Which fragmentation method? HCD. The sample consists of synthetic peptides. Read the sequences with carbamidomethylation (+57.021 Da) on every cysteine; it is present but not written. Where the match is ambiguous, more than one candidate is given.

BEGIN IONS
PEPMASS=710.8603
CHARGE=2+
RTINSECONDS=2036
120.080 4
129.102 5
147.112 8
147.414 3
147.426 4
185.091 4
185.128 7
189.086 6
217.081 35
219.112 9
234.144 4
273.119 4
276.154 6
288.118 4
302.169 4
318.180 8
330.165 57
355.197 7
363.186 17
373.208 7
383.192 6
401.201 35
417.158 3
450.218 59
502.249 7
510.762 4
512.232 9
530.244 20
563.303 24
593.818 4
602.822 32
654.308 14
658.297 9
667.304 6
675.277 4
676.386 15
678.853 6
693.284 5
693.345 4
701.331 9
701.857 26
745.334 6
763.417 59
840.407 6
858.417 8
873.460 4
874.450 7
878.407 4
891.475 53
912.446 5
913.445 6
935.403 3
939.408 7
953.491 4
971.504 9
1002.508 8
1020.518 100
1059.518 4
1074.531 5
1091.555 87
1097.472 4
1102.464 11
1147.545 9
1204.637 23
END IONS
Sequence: TDLAEQSLISSEK
Estimated confidence: firm, 99%
Mods: none | Elemental formula: C59H101N15O25 | Error: -2.3 ppm | Order not fixed by the main ion series: T1-D2
What each peak is: y1 at 147.11 | y2 at 276.15 | y3 at 363.19 | y4 at 450.22 | y5 at 563.30 | y6 at 676.39 | y7 at 763.42 | y8 at 891.48 | y9 at 1020.52 | y9(2+) at 510.76 | y10 at 1091.56 | y11 at 1204.64 | y11(2+) at 602.82 | b2 at 217.08 | b3 at 330.17 | b4 at 401.20 | b5 at 530.24 | b6 at 658.30 | b7 at 745.33 | b8 at 858.42 | b9 at 971.50 | y1-H2O at 129.10 | y7-H2O(2+) at 373.21 | y8-H2O at 873.46 | y8-NH3 at 874.45 | y9-H2O at 1002.51 | y9-NH3(2+) at 502.25 | y10-NH3 at 1074.53 | y11-H2O(2+) at 593.82 | b4-H2O at 383.19 | b5-H2O at 512.23 | b8-H2O at 840.41 | b9-H2O at 953.49 | a2 at 189.09 | a3 at 302.17 | precursor-H2O(2+) at 701.86 | int(LA) at 185.13